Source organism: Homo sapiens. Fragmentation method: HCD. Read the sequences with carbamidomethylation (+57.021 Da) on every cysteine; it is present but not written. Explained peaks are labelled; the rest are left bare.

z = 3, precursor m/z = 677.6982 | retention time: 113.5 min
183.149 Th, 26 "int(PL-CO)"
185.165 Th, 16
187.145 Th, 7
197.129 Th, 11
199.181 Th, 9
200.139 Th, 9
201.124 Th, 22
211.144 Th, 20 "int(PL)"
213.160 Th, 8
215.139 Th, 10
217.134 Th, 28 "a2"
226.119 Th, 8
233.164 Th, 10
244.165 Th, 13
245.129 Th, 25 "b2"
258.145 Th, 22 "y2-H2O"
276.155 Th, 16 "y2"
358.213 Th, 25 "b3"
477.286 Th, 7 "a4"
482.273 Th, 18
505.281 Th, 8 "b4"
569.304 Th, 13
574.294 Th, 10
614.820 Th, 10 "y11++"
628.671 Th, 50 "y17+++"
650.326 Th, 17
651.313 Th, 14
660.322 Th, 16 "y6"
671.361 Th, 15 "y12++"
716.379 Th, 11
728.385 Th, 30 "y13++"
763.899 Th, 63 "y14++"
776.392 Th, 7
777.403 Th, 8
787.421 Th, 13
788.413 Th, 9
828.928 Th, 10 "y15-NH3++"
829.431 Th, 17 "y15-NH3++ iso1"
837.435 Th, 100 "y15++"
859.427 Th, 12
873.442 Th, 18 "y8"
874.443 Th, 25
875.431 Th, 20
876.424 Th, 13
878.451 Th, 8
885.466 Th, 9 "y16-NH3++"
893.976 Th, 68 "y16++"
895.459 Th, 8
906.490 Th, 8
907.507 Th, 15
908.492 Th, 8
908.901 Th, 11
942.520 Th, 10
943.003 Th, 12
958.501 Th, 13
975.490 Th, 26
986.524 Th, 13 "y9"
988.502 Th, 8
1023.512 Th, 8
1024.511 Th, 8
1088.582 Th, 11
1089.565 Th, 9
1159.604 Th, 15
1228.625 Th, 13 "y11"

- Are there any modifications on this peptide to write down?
  No modification to report.

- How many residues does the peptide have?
  Peptide length = 18 residues.

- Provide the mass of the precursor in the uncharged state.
  Mass (neutral) 2030.073 Da, computed as (m/z − 1.00728) × 3.

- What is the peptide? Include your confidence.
  FPLFANLNQLGRPASEEK (0.99)